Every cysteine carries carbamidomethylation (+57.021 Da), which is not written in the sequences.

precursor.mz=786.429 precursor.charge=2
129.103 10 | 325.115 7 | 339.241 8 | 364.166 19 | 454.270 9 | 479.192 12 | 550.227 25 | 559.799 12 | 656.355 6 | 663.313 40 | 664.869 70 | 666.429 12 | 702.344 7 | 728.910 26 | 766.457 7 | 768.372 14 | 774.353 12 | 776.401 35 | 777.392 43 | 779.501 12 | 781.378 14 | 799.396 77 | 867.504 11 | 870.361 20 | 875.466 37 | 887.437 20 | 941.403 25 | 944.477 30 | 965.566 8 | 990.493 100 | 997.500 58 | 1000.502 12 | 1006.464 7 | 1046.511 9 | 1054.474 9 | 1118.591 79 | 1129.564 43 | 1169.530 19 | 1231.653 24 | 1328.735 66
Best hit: DKPLKDVIIADCGK, 99%
Modified residues: only the fixed ones; Chemical formula: C68H118N18O22S; Calculated mass: 1570.8389 Da; Matched intensity: 55%; Bond coverage: 11 of 13; Source protein: Peptidyl-prolyl cis-trans isomerase B (PPIB, P23284); Location: 191-204; Species: Homo sapiens; Order not shown by the fragments: C12-K14
Annotated peaks:
- y3, 364.17
- y4, 479.19
- y5, 550.23
- y6, 663.31
- y7, 776.40
- y8, 875.47
- y9, 990.49
- y10, 1118.59
- y10^2, 559.80
- y11, 1231.65
- y12, 1328.74
- y12^2, 664.87
- y13^2, 728.91
- b4, 454.27
- y1-H2O, 129.10
- y12-NH3^2, 656.36
- KPL internal, 339.24

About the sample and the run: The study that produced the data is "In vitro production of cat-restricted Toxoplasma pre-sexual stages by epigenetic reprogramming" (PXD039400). Species listed for the study: Homo sapiens and Toxoplasma gondii RH. Experimental condition: strain: RH AP2XII-1 mAID / AP2XI-2 mAID; material: infected human foreskin fibroblast cells; genotype: AP2XII-1 and AP2XI-2 conditional double knockdown (auxin-inducible degron); treatment: indole-3-acetic acid (AP2 depletion); time: 48 h; medium: DMEM with 10% fetal bovine serum. Peptides were generated by digestion with trypsin. The mass spectrometer was Q Exactive HF.